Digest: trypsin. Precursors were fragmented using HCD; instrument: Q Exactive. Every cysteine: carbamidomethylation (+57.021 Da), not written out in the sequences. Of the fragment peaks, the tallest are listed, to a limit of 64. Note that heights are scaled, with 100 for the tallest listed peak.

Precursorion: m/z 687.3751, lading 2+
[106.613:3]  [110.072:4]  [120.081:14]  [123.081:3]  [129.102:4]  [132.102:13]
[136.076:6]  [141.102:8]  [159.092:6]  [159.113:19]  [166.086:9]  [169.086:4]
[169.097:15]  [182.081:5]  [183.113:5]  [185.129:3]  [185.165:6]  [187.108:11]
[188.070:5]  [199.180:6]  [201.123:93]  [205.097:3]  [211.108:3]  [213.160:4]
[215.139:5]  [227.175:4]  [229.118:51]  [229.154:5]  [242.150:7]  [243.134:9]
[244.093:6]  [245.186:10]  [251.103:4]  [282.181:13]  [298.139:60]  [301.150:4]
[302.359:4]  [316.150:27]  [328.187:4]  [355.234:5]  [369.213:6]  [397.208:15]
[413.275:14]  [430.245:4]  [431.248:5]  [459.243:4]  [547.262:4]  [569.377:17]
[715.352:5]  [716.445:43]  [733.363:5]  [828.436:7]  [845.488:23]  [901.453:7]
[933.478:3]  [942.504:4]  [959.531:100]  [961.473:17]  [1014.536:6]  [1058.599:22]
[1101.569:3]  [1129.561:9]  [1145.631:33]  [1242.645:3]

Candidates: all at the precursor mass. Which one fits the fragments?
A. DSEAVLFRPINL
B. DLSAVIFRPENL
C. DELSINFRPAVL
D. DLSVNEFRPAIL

D: DLSVNEFRPAIL. b and y ions with a match: 2 for A, 6 for B, 2 for C and 14 for D.

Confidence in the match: near certain
Assignments: y1 +L at 132.102; y2 +I at 245.186; y4 +PA at 413.275; y5 +R at 569.377; y6 +F at 716.445; y7 +E at 845.488; y8 +N at 959.531; y9 +V at 1058.599; y10 +S at 1145.631; b2 +DL at 229.118; b3 +S at 316.150; b8 at 961.473; b10 +PA at 1129.561; b11 +I at 1242.645; y2-H2O at 227.175; y8-NH3 at 942.504; b2-H2O at 211.108; b3-H2O at 298.139; b4-H2O at 397.208; a2 at 201.123; a8 at 933.478; a10 at 1101.569; internal-PA-CO at 141.102; internal-SV-CO at 159.113; internal-PA at 169.097; internal-AI at 185.129; internal-SV at 187.108; internal-NE at 244.093; internal-PAI at 282.181; internal-SVN at 301.150; internal-NEFR at 547.262; imm(F) at 120.081